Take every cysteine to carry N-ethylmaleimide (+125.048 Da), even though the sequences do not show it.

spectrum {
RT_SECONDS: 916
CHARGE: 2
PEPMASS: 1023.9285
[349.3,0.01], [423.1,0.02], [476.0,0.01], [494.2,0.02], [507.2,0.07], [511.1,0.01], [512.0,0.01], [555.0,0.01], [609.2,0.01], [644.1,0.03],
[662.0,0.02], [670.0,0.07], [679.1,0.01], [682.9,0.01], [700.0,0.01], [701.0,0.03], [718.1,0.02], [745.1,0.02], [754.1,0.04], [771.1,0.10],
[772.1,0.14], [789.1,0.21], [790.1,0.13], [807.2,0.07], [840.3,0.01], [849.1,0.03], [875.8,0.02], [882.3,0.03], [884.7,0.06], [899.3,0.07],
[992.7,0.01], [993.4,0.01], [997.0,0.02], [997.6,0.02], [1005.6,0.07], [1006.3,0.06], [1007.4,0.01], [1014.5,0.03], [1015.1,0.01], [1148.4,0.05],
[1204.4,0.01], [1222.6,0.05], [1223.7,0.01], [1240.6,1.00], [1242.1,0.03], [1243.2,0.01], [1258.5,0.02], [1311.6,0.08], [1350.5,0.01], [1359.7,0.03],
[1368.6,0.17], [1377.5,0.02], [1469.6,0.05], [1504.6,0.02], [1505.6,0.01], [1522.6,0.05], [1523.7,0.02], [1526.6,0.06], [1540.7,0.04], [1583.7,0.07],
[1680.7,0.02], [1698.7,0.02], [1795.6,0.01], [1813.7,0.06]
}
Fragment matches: {"y5": 507.2, "y6 +Y": 670.0, "y7 +T": 771.1, "y8 +Q": 899.3, "y9 +D": 1014.5, "y11 +PE": 1240.6, "y12 +A": 1311.6, "y13 +G": 1368.6, "y14 +T": 1469.6, "y15 +G": 1526.6, "y16 +G": 1583.7, "y18++ +AN": 884.7, "b9": 807.2, "b12 +PED": 1148.4, "b14 +QT": 1377.5, "b15 +Y": 1540.7, "b17 +GT": 1698.7, "b18 +D": 1813.7, "y7-NH3": 754.1, "y8-NH3": 882.3, "y11-H2O": 1222.6, "y18-H2O++": 875.8, "b7-NH3": 662.0, "b9-H2O": 789.1, "b14-H2O": 1359.7, "b15-H2O": 1522.6, "y11-H2O isotope": 1223.7}
Possible identities:
1. YDANGGTGAPEDQTYGTDSK, 99%
Modifications: none
Formula: C84H123N23O37
Theoretical neutral mass: 2045.8450 Da
Precursor error: -1.3 ppm
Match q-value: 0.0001
Measured neutral mass: 2045.842 Da

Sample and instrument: Protein cleavage by trypsin. Which instrument and fragmentation? Orbitrap Fusion Lumos and CID. Fragment tolerance: 0.5 m/z.